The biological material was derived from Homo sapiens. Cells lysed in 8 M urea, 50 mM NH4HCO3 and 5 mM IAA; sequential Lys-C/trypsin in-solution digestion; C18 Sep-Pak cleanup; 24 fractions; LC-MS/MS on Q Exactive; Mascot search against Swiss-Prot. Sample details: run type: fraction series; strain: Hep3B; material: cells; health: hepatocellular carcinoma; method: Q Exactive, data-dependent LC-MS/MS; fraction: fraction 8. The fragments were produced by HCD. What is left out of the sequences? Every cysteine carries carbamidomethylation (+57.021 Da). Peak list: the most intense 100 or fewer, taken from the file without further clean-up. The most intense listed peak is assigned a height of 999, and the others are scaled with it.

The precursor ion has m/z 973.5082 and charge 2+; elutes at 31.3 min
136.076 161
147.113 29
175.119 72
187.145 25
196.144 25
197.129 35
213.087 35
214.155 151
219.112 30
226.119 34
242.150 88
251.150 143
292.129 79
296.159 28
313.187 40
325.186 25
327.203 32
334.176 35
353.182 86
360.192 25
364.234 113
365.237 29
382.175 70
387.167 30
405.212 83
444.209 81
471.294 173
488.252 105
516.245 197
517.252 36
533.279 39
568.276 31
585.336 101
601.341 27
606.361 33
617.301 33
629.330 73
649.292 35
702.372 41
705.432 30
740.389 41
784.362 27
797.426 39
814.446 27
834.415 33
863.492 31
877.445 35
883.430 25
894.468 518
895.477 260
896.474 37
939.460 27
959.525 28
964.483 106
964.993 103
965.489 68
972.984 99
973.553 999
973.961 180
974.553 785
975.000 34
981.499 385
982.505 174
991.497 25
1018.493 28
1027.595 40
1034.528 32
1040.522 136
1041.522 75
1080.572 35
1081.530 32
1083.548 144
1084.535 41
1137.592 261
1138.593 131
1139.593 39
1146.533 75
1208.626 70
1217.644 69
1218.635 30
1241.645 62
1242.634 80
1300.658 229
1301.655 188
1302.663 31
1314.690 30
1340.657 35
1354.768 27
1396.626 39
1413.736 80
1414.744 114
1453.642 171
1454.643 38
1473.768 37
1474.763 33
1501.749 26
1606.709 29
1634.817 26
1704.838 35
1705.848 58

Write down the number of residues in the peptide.
It has 18 residues.

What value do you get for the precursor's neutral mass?
Using (m/z − 1.00728) × 2, the mass is 1945.002 Da.

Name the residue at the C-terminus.
Lysine (K).

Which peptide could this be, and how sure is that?
QIAGYLYGVSPPDNPQVK (near certain, 99%)

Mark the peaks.
136.076 → imm(Y)
147.113 → y1
213.087 → int. PD
214.155 → a2
226.119 → int. PQ
242.150 → b2
292.129 → int. AGY
296.159 → b3-NH3
313.187 → b3
325.186 → int. PQV
334.176 → int. GYL
353.182 → b4-NH3
405.212 → int. IAGY
471.294 → y4
516.245 → b5-NH3
517.252 → b5-NH3 isotope
533.279 → b5
585.336 → y5
629.330 → b6-NH3
649.292 → int. PPDNPQ
797.426 → y7
877.445 → y8-NH3
894.468 → y8
895.477 → y8 isotope
896.474 → y8 2nd isotope
981.499 → y9
982.505 → y9 isotope
1034.528 → b10-H2O
1080.572 → y10
1137.592 → y11
1138.593 → y11 isotope
1139.593 → y11 2nd isotope
1300.658 → y12
1301.655 → y12 isotope
1302.663 → y12 2nd isotope
1413.736 → y13
1414.744 → y13 isotope
1704.838 → y16
1705.848 → y16 isotope